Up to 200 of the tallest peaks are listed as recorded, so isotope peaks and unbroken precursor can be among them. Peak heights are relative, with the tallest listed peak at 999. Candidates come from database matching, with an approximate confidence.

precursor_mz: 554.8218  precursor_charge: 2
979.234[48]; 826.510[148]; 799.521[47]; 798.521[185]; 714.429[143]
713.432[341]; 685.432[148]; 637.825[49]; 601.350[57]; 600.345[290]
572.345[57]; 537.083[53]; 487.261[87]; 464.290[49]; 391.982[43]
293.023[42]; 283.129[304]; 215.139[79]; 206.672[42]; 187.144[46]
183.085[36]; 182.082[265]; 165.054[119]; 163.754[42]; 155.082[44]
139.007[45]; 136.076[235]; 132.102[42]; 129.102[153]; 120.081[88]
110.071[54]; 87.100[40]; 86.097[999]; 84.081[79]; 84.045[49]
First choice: GRSSVILLTY (near certain)
Elemental formula: C50H85N13O15
Precursor error: +0.2 ppm
Share of listed intensity explained: 77%
Bond coverage: 5 of 9
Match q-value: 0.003
Measured neutral mass: 1107.629 Da
Ion assignments: 86.10 -> immonium L/I, 87.10 -> immonium L/I isotope, 136.08 -> immonium Y, 182.08 -> y1, 183.09 -> y1 isotope, 187.14 -> LT-CO internal, 215.14 -> LT internal, 283.13 -> y2, 464.29 -> b9 2+, 487.26 -> b5, 600.35 -> b6, 601.35 -> b6 isotope, 685.43 -> a7, 713.43 -> b7, 714.43 -> b7 isotope, 798.52 -> a8, 799.52 -> a8 isotope, 826.51 -> b8

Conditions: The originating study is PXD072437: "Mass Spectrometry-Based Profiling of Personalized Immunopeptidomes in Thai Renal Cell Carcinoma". The sample material stems from Homo sapiens. Sample details: material: kidney tumour tissue; clinical group: renal cell carcinoma; extract: HLA class I immunopeptides (W6/32 immunoprecipitation); fraction: 5. Digestion protocol: none (no protease). Measured on Q Exactive HF.